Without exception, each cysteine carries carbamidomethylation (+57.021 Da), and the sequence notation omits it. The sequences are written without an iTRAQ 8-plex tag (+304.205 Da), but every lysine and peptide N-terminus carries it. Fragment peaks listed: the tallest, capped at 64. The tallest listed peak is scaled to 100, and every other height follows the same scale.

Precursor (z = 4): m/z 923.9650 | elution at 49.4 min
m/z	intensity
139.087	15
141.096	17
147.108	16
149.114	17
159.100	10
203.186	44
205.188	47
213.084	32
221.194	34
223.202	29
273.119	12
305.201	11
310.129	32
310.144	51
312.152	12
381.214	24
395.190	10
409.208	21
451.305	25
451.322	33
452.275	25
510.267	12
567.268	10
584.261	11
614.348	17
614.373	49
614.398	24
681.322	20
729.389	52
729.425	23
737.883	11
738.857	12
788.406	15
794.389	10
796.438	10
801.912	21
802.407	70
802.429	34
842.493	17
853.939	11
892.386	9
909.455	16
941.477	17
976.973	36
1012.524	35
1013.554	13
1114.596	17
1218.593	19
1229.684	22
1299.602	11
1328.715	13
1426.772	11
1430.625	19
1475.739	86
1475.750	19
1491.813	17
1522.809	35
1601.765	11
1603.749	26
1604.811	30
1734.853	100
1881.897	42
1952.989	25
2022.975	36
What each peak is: [(451.32, "y1"), (614.37, "y2"), (842.49, "y4"), (1013.55, "y6"), (1114.60, "y7"), (1328.72, "y9"), (1522.81, "y11"), (681.32, "y21++++"), (452.28, "b1"), (1229.68, "b5"), (1475.75, "b7"), (802.41, "b8++"), (1734.85, "b9"), (1881.90, "b10"), (941.48, "b10++"), (1952.99, "b11"), (976.97, "b11++"), (1012.52, "b12++"), (729.39, "b7-H2O++"), (273.12, "TGN internal"), (312.15, "PDV internal"), (409.21, "PPDV internal"), (584.26, "PDVTGN internal")]
Peptide: FSKEEMDQMFAAFPPDVTGNLDYK
Match probability: 0.99
Chemical formula: C146[13C]21H254N37[15N]3O49S2
Theoretical neutral mass: 3691.8670 Da
Backbone bonds with an ion: 16 of 23

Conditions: Taxonomy: Felis catus. Sample details: time: 7 days post-infection. Digestion enzyme: trypsin. Acquired on TripleTOF 5600.